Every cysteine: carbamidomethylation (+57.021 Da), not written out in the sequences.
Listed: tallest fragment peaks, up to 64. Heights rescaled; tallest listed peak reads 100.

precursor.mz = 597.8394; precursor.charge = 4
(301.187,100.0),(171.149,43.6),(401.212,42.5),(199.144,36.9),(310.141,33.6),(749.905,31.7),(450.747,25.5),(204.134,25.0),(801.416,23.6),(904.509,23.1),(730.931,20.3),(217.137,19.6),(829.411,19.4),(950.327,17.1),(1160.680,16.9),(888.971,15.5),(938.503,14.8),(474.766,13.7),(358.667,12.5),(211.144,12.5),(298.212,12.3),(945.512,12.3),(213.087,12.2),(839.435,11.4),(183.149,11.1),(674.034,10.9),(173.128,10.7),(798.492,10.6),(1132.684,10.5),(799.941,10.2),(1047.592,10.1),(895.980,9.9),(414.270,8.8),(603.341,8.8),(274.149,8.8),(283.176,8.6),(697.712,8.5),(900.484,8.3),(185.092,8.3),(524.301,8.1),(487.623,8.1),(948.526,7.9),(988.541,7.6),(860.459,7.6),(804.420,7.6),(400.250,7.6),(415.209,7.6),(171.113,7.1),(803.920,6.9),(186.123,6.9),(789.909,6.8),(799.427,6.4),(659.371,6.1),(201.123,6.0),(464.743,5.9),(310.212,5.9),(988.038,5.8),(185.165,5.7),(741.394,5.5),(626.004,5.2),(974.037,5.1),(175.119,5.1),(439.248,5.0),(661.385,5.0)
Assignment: none found

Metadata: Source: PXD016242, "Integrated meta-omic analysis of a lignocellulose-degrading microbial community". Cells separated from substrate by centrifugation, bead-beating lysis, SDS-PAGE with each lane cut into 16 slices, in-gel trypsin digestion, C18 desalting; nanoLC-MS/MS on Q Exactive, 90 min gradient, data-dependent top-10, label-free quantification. Conditions of this sample: organism: SEM1b microbial consortium (Ruminiclostridium thermocellum, Coprothermobacter proteolyticus, Methanothermobacter thermautotrophicus and others); material: cells from culture; medium: spruce cellulose medium; time: 13 h. The protease used was trypsin. Instrument = Q Exactive; fragmentation = HCD.